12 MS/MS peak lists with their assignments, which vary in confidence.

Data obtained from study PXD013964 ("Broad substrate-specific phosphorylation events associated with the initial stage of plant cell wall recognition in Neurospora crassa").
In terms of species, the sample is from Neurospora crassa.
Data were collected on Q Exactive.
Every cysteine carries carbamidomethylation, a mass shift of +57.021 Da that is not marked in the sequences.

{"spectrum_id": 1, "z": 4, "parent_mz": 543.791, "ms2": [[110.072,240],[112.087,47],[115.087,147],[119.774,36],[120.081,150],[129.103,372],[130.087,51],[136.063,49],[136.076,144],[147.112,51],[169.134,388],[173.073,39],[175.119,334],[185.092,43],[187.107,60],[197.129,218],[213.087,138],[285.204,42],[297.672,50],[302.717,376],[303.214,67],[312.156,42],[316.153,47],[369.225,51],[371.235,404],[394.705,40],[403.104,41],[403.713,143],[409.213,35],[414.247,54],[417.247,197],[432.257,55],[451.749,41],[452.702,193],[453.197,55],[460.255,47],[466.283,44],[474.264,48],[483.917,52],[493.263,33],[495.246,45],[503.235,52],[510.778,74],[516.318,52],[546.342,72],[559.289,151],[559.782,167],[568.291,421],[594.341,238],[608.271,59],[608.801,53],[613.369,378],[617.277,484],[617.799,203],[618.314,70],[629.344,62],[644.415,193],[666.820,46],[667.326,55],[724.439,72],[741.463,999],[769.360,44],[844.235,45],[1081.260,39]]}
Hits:
1) KREPT[Phospho]PDLTDVVPVIERK (prob. 99%)
Explained peaks: Imm-R-NH3 112.087, y1-H2O 129.103, y1-NH3 130.087, y1 147.112, internal VP-CO 169.134, internal PD-CO 185.092, internal VP 197.129, internal PD 213.087, b2 285.204, b5-H3PO4²⁺ 297.672, y2 303.214, internal TDV 316.153, y6²⁺ 371.235, b7-H3PO4²⁺ 403.713, b3 414.247, y3 432.257, b7²⁺ 452.702, b7²⁺ isotope 453.197, b8-H3PO4²⁺ 460.255, b9-H3PO4²⁺ 510.778, b10-H3PO4²⁺ 568.291, b5-H3PO4 594.341, b10-H2O²⁺ 608.271, b10²⁺ 617.277, y5 644.415, b11²⁺ 666.820, b11²⁺ isotope 667.326, y6-NH3 724.439, y6 741.463

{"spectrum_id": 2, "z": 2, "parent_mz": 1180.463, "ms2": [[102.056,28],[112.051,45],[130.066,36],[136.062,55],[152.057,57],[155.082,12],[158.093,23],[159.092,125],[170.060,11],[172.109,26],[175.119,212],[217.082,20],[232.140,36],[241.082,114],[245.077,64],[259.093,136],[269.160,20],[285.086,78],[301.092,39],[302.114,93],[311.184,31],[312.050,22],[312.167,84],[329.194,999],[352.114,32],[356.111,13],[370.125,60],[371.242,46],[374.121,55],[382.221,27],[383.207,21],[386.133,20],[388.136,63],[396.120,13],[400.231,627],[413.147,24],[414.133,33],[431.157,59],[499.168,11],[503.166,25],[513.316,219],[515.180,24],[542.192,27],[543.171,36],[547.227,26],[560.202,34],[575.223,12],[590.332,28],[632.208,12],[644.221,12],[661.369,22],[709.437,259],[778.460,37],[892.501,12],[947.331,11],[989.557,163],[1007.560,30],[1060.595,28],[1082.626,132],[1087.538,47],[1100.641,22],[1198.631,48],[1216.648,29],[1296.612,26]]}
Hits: unknown

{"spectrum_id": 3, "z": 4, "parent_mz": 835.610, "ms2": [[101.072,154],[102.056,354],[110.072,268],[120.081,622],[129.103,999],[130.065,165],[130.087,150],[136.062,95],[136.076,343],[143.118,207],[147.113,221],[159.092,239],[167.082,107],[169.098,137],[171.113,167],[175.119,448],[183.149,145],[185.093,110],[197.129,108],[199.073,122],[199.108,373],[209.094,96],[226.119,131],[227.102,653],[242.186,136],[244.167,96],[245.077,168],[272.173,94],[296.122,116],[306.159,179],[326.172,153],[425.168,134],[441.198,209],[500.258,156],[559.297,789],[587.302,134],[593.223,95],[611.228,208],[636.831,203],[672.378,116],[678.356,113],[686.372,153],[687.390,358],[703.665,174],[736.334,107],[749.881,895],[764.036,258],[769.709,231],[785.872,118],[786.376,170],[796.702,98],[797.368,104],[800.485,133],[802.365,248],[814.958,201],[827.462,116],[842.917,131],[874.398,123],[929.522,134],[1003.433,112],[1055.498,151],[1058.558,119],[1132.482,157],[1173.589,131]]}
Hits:
1) LKDESDWEEPES[Phospho]EGEPEVDEELKGAQQR as its M+1 isotope (prob. 98%)
Explained peaks: Imm-Q 101.072, Imm-E 102.056, Imm-W 159.092, y1 175.119, b2 242.186, internal PEV 326.172, internal PEVD 441.198, y13³⁺ 500.258, y5 559.297, y10²⁺ 587.302, y11²⁺ 636.831, y6 687.390, y19³⁺ 736.334, y13²⁺ 749.881, y7 800.485, y15²⁺ 842.917, b7 874.398, y8 929.522, b8 1003.433, y9 1058.558, b9 1132.482, y10 1173.589

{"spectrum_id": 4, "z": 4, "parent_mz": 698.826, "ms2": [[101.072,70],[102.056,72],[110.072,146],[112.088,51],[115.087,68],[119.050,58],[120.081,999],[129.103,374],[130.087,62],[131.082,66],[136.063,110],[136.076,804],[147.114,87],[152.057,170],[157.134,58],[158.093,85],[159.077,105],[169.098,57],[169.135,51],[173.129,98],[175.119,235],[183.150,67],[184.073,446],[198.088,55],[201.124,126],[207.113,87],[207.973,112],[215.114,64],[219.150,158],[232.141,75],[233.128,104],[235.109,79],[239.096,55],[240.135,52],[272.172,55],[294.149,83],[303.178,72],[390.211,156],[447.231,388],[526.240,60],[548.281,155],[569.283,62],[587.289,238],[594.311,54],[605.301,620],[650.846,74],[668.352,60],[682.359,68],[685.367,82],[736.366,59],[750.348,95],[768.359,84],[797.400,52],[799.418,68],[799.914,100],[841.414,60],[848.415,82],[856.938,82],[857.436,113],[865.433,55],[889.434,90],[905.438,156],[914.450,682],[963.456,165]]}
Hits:
1) FSTELERPARLS[Phospho]LDDDPYGTGSAGR as its M+2 isotope (prob. 85%)
2) FST[Phospho]ELERPARLSLDDDPYGTGSAGR as its M+2 isotope (prob. 10%)
Explained peaks for the first candidate: Imm-E 102.056, Imm-R-NH3 112.088, Imm-F 120.081, internal GT-CO 131.082, Imm-Y 136.076, y1-NH3 158.093, internal GT 159.077, internal PA 169.098, y1 175.119, a2 207.113, y2-NH3 215.114, y2 232.141, b2 235.109, y7-H2O²⁺ 294.149, y3 303.178, y4 390.211, y5 447.231, y6 548.281, y7-H2O 587.289, b10²⁺ 594.311, y7 605.301, b11²⁺ 650.846, b12-H3PO4²⁺ 685.367, y8-H2O 750.348, y8 768.359, b14-H3PO4²⁺ 799.418, b14-H3PO4²⁺ isotope 799.914, b14²⁺ 848.415, b15-H3PO4²⁺ 856.938, b15-H3PO4²⁺ isotope 857.436, b16-H3PO4²⁺ 914.450

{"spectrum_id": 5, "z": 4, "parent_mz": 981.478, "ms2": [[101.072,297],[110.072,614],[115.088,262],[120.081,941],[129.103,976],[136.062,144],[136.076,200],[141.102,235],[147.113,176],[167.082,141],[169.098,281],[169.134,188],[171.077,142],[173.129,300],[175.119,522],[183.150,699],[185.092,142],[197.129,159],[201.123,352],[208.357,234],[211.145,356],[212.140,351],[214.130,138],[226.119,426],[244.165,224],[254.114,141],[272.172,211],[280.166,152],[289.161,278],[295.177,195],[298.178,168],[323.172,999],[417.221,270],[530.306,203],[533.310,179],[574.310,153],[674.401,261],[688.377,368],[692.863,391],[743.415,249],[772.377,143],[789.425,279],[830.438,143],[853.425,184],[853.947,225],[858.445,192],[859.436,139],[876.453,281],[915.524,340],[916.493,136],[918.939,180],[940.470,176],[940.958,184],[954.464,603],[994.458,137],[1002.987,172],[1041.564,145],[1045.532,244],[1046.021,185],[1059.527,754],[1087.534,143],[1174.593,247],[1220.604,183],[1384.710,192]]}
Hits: unidentified

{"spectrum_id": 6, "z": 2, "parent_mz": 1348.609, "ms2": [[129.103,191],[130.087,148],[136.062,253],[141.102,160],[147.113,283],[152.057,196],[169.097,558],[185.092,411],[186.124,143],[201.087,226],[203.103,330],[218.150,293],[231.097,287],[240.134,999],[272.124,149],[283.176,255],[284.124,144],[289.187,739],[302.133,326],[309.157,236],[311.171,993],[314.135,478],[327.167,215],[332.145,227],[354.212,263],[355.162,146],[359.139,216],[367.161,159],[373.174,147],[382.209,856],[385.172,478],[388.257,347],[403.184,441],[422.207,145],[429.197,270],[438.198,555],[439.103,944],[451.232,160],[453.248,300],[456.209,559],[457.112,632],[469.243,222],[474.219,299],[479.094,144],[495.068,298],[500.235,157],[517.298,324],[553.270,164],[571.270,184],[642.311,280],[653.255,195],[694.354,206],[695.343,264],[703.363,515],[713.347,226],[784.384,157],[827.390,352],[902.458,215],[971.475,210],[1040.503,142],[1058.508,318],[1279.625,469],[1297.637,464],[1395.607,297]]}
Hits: none found

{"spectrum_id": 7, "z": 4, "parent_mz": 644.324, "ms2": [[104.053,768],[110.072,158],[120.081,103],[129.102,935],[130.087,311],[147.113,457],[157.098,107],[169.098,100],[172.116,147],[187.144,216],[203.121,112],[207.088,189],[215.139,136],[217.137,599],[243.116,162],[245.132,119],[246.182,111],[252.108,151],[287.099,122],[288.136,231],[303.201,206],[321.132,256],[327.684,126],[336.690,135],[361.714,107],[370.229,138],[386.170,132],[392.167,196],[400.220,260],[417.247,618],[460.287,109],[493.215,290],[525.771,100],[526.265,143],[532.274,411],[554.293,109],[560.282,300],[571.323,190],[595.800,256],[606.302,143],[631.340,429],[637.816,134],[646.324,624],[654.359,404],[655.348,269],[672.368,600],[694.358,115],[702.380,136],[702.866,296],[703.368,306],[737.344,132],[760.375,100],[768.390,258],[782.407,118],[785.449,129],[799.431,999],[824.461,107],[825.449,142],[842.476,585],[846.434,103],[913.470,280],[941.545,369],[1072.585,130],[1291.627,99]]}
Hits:
1) KLNSQTIGVMITAS[Phospho]HNPAVDNGVK (prob. 98%)
Explained peaks: Imm-M 104.053, Imm-H 110.072, y1-H2O 129.102, y1-NH3 130.087, y1 147.113, internal GV 157.098, internal PA 169.098, internal TI-CO 187.144, internal TI 215.139, internal MI-CO 217.137, internal MI 245.132, y2 246.182, internal HN 252.108, internal DNG 287.099, internal GVM 288.136, y3 303.201, b6-H2O²⁺ 327.684, b6²⁺ 336.690, internal VDNG 386.170, y8²⁺ 400.220, y4 417.247, y10²⁺ 525.771, y5 532.274, b5-NH3 554.293, y11-H3PO4²⁺ 560.282, b5 571.323, y12-H3PO4²⁺ 595.800, y6 631.340, y13-H3PO4²⁺ 646.324, b6-H2O 654.359, b6-NH3 655.348, b6 672.368, y7 702.380, y14-H3PO4²⁺ 702.866, y14-H3PO4²⁺ isotope 703.368, y15-H3PO4²⁺ 768.390, y8-NH3 782.407, b7 785.449, y8 799.431, b8-H2O 824.461, b8-NH3 825.449, b8 842.476, y17-H3PO4²⁺ 846.434, y9 913.470, b9 941.545, b10 1072.585

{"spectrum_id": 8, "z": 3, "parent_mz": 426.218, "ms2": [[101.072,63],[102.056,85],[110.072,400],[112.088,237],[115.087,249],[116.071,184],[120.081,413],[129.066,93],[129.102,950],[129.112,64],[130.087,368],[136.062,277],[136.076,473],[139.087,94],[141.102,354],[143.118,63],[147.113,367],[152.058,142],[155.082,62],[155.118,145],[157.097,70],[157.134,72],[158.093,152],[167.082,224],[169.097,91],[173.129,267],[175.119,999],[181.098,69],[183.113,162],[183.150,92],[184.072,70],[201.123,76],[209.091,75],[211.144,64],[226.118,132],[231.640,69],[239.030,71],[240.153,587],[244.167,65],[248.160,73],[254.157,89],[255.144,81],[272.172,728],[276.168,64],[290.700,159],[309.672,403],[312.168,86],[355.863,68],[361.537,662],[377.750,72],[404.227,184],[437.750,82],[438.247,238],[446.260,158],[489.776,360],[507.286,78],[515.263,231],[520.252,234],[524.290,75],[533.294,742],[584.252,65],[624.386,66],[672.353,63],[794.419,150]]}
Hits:
1) LSSPSRIPS[Phospho]PR (prob. 95%)
Explained peaks: Imm-R-NH3 112.088, Imm-R 129.112, y1-NH3 158.093, a2 173.129, y1 175.119, b2-H2O 183.113, b2 201.123, y2-H2O 254.157, y2-NH3 255.144, y2 272.172, y5-H3PO4²⁺ 276.168, y4-H3PO4 438.247, y8-H3PO4²⁺ 446.260, y9-H3PO4²⁺ 489.776, y10-H3PO4²⁺ 533.294

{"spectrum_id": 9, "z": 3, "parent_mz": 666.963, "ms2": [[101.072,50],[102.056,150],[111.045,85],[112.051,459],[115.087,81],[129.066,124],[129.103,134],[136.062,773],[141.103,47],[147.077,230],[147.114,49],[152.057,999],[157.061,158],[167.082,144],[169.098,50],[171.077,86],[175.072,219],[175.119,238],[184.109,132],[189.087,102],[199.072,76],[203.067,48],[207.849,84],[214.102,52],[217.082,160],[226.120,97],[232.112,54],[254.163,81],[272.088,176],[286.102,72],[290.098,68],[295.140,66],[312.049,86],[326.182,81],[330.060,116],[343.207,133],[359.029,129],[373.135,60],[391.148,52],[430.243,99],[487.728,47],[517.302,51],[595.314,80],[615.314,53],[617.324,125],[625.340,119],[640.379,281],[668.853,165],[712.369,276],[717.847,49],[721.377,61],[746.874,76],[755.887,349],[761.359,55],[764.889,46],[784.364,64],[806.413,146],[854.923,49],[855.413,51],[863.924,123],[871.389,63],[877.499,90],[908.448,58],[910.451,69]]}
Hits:
1) SSDTSSSSERPAS[Phospho]PLSPAR (prob. 98%)
Explained peaks: Imm-E 102.056, a2 147.077, b2-H2O 157.061, b2 175.072, y1 175.119, b3-H2O 272.088, b3 290.098, y3-NH3 326.182, y3 343.207, b4-H2O 373.135, b4 391.148, y4 430.243, y10-H3PO4²⁺ 517.302, y12-H3PO4²⁺ 625.340, y6 640.379, y13-H3PO4²⁺ 668.853, y14-H3PO4²⁺ 712.369, y13²⁺ 717.847, y15-H3PO4²⁺ 755.887, y14²⁺ 761.359, y16-H3PO4²⁺ 806.413, y9-H3PO4 877.499

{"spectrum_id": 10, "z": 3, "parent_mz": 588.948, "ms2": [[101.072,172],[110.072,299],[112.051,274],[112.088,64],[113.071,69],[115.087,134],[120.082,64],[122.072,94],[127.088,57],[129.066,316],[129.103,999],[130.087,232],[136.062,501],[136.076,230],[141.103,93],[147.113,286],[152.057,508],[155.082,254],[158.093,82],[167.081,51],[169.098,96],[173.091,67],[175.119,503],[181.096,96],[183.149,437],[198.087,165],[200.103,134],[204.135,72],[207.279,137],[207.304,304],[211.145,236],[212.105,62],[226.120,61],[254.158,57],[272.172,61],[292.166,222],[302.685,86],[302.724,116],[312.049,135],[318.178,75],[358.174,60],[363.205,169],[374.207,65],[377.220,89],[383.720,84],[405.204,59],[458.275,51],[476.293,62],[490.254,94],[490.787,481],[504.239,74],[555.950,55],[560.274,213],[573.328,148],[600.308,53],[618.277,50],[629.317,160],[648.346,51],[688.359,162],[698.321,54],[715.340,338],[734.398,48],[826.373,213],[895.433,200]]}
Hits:
1) AGAPLYKAPT[Phospho]PNGENGK (prob. 99%)
Explained peaks: a2 101.072, b2 129.066, y1-H2O 129.103, y1-NH3 130.087, Imm-Y 136.076, y1 147.113, b3 200.103, y2 204.135, internal GAP 226.120, y3 318.178, y7²⁺ 358.174, internal YKA 363.205, internal PLY 374.207, internal LYKA 476.293, y5 504.239, y6 618.277, y12-H3PO4²⁺ 629.317, y7-NH3 698.321, y7 715.340, y9-H3PO4 895.433

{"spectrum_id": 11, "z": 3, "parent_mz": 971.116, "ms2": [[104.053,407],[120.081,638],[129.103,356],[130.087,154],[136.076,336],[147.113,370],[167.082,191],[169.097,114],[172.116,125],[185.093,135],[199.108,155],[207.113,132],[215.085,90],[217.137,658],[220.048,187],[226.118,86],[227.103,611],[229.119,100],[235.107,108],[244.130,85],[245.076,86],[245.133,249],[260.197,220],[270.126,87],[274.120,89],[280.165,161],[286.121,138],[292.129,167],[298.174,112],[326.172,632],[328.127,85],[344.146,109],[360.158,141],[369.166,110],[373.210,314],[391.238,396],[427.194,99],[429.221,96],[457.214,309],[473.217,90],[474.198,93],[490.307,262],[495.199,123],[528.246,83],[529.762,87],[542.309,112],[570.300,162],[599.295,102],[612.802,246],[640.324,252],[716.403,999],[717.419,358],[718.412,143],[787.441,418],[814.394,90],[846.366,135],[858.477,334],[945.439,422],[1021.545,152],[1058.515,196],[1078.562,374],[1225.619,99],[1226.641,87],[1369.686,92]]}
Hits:
1) MLDNKDEVLTT[Phospho]MAGSFGYAAPEVMLK (prob. 55%)
2) MLDNKDEVLT[Phospho]TMAGSFGYAAPEVMLK (prob. 30%)
3) MLDNKDEVLTTMAGS[Phospho]FGYAAPEVMLK (prob. 15%)
Explained peaks for the first candidate: Imm-M 104.053, Imm-F 120.081, y1-H2O 129.103, y1-NH3 130.087, Imm-Y 136.076, y1 147.113, internal AP 169.097, internal PE-CO 199.108, internal SF-CO 207.113, a2 217.137, internal PE 227.103, internal LD 229.119, internal SF 235.107, internal KD 244.130, internal DE 245.076, b2 245.133, y2 260.197, internal GSF-H2O 274.120, internal GSF 292.129, internal PEV 326.172, internal DEV 344.146, b3 360.158, y3 391.238, internal PEVM 457.214, b8²⁺ 473.217, b4 474.198, y4 490.307, b9²⁺ 529.762, internal PEVML 570.300, y6 716.403, y6 isotope 717.419, y6 2nd isotope 718.412, y7 787.441, b7 846.366, y8 858.477, b8 945.439, y9 1021.545, b9 1058.515, y10 1078.562, y11 1225.619, y11 isotope 1226.641, y13 1369.686

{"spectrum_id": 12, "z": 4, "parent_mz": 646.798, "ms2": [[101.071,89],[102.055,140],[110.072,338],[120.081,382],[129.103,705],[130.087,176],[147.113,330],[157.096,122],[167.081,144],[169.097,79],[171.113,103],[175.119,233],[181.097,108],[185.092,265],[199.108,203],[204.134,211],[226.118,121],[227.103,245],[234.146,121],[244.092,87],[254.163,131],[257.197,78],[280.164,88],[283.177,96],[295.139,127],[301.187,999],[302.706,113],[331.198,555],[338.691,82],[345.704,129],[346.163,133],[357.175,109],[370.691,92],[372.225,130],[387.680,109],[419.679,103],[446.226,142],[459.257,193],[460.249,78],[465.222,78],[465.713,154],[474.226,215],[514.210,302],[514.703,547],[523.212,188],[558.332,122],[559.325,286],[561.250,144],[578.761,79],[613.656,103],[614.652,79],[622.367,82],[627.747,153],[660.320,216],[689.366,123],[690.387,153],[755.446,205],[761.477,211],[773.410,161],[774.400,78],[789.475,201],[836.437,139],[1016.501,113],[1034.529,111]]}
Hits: unassigned